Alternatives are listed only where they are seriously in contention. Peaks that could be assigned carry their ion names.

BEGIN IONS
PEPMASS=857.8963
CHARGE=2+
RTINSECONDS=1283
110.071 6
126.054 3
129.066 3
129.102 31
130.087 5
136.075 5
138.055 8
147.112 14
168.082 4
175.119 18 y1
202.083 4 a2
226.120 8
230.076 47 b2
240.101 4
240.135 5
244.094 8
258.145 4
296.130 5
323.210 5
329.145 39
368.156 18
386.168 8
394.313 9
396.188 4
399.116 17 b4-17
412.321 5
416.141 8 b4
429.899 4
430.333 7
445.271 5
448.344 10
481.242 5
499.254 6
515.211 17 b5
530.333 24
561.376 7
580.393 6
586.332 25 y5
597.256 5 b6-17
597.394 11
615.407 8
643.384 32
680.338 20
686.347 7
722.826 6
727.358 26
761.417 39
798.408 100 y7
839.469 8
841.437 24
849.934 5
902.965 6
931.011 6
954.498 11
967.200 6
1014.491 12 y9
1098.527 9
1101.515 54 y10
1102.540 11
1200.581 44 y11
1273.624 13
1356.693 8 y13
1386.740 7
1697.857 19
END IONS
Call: DNEGVVSTDPDSVQPR
Reliability: 99%
Other possibilities: -
PTMs: none; Calculated monoisotopic mass: 1713.7806 Da; Share of listed intensity explained: 39%

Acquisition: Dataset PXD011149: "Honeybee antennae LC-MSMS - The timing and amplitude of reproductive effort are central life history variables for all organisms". Source species: Apis mellifera. enzyme=trypsin. The experiment used Q Exactive as its mass spectrometer.